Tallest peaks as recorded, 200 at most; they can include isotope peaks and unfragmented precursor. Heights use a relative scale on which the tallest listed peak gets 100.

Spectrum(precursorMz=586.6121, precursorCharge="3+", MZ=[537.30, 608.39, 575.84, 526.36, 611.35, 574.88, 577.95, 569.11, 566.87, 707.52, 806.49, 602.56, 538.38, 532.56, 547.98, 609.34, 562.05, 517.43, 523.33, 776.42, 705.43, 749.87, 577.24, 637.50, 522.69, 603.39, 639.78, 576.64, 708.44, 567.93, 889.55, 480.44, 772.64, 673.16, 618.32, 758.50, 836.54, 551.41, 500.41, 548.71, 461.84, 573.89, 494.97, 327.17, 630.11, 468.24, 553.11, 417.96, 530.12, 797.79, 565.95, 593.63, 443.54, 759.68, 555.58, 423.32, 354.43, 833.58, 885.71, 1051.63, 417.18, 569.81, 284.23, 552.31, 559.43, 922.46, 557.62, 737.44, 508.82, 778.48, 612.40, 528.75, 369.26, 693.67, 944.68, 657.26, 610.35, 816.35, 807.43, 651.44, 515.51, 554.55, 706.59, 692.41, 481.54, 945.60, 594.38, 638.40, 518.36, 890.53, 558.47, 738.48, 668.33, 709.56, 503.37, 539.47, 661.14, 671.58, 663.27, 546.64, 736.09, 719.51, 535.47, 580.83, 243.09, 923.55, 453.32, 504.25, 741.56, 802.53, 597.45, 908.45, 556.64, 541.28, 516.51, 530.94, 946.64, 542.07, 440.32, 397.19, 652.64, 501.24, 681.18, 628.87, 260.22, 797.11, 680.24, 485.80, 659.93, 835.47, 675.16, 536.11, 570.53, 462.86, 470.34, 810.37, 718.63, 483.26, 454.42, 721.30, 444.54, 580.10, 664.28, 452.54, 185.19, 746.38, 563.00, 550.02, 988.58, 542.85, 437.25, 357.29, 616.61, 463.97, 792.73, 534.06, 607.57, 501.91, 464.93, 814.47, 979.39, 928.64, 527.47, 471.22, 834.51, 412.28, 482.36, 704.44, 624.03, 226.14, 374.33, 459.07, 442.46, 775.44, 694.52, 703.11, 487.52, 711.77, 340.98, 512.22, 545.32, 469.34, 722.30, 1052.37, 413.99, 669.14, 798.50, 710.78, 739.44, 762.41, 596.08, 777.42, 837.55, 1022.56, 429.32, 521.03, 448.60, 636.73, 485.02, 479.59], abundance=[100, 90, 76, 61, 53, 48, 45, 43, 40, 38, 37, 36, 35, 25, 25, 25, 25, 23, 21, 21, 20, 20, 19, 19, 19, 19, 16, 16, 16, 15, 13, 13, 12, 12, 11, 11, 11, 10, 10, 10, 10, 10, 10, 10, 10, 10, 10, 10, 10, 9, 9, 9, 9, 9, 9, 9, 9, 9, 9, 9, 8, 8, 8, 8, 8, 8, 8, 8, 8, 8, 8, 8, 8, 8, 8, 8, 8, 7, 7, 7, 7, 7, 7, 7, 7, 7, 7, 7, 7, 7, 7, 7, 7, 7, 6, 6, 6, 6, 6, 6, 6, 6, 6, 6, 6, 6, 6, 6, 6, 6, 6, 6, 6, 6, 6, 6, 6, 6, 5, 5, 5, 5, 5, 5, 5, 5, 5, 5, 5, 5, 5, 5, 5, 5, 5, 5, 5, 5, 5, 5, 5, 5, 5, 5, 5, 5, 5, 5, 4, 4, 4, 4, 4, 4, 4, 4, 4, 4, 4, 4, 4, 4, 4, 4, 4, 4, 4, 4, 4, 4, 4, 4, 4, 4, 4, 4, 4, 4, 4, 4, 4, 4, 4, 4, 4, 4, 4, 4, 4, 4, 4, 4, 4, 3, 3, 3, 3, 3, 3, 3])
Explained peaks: 260.22 y2 +IK, 423.32 y3 +Y, 480.44 y4 +G, 537.30 y5 +G, 608.39 y6 +A, 707.52 y7 +V, 836.54 y8 +E, 630.11 y12^2, 758.50 y15^2 +AGE, 500.41 b5, 778.48 b7 +YD, 835.47 b8 +G, 922.46 b9 +S, 461.84 b9^2, 1051.63 b10 +E, 526.36 b10^2, 575.84 b11^2 +V, 611.35 b12^2 +A, 639.78 b13^2 +G, 806.49 b16^2 +GYI, 566.87 b11-H2O^2, 602.56 b12-H2O^2, 548.71 y11^2 or y16^3, 538.38 y5+i, 609.34 y6+i, 708.44 y7+i, 837.55 y8+i
Sequences that fit: {"NKAGEYDGSEVAGGYIK": "99%"}
Mods: none | Matched intensity: 36% | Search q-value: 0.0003 | From protein: RRM domain-containing protein (CHLRE_06g275100v5, A0A2K3DNK6) | Taxon: Chlamydomonas reinhardtii | Order not shown by the fragments: N1-K2, A3-E5, Y6-D7

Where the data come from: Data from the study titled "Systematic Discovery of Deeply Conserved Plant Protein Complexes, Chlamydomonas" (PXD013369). Sample species: Chlamydomonas reinhardtii. Co-fractionation mass spectrometry (CF-MS) of Chlamydomonas reinhardtii native protein extracts, used to find conserved plant protein complexes. Whole-organism extract of strain UTEX 90 was separated by size exclusion and by ion exchange chromatography. An attempted nuclear extract of the cell-wall-less strain UTEX 2337 was separated by size exclusion. Each fraction was analysed by LC-MS/MS. Conditions of this sample: run type: fraction series; strain: UTEX 2337 (cell wall-less); material: whole cells; extract: nuclear extract (CelLytic PN kit); method: size exclusion fractionation (BioSep-SEC-s4000), Orbitrap Fusion; fraction: 34. Proteins were digested with trypsin. Expect fragment mass errors of up to 0.5 m/z.